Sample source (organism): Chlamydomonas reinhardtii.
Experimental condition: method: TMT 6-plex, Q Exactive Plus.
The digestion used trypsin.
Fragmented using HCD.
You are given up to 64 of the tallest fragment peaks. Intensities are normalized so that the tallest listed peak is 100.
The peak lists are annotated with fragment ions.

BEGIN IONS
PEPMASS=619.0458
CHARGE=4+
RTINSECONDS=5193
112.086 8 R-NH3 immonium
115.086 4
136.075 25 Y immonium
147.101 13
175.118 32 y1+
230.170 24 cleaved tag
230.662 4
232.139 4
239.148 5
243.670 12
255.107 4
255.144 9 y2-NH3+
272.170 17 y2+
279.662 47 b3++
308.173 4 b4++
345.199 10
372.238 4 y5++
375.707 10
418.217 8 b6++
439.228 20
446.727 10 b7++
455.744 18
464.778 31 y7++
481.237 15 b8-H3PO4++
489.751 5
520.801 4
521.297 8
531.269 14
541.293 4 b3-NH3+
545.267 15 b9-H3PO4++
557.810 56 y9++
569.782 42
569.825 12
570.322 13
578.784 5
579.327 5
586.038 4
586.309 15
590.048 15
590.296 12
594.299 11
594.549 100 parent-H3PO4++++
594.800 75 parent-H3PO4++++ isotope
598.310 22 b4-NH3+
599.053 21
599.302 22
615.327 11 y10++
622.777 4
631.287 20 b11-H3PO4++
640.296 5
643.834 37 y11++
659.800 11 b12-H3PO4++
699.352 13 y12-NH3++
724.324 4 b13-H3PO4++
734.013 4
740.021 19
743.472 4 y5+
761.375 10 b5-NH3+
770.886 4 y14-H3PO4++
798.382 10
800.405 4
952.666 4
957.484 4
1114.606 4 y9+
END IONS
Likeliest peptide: [TMT6plex]-RGDGYGGS[Phospho]QGDGEGQGGK[TMT6plex]PR, confident
Modifications: a TMT 6/10/11-plex tag on the N-terminus, phosphorylation on S8 and a TMT 6/10/11-plex tag on K18
Formula: C92[13C]8H160N31[15N]2O38P
Mass error: -0.3 ppm
Share of listed intensity explained: 63%
From protein: Uncharacterized protein (CHLRE_04g231124v5, A8JIB8)
Residues: 9-28
Taxon: Chlamydomonas reinhardtii
Measured neutral mass: 2472.154 Da